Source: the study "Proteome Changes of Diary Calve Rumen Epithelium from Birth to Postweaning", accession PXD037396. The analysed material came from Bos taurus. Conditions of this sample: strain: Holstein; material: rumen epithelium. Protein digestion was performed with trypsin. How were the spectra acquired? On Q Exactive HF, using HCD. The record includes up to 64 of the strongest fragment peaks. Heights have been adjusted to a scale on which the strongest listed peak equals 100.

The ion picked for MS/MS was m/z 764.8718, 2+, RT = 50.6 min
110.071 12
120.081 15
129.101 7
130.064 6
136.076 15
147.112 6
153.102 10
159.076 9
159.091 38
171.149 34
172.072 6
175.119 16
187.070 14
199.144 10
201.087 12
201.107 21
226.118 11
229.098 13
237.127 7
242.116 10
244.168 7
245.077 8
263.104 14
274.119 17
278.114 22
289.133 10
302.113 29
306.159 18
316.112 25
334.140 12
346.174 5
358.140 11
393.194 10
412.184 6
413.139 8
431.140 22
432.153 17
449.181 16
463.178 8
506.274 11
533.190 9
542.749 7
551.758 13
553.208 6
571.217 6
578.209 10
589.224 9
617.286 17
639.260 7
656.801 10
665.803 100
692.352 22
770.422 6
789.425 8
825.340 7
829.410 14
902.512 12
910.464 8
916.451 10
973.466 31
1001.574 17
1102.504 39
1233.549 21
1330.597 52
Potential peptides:
1) VVPMEGSHWLSMR | firm, 99%
Modified residues: none | Matched intensity: 57% | Bond coverage: 11 of 12 | Protein match: glucuronosyltransferase (UGT1A6, A0AAA9T4Q6) | Species: Bos taurus | Residues whose order the peaks leave open: none
Fragment assignments:
m/z 110.071: H immonium
m/z 159.076: internal EG-CO
m/z 159.091: W immonium
m/z 171.149: a2
m/z 175.119: y1
m/z 187.070: internal EG
m/z 199.144: b2
m/z 201.107: internal PM-CO
m/z 229.098: internal PM
m/z 289.133: y2-NH3
m/z 306.159: y2
m/z 358.140: internal PME
m/z 393.194: y3
m/z 506.274: y4
m/z 542.749: y9-H2O++
m/z 551.758: y9++
m/z 617.286: y10++
m/z 656.801: y11-H2O++
m/z 665.803: y11++
m/z 692.352: y5
m/z 829.410: y6
m/z 916.451: y7
m/z 973.466: y8
m/z 1102.504: y9
m/z 1233.549: y10
m/z 1330.597: y11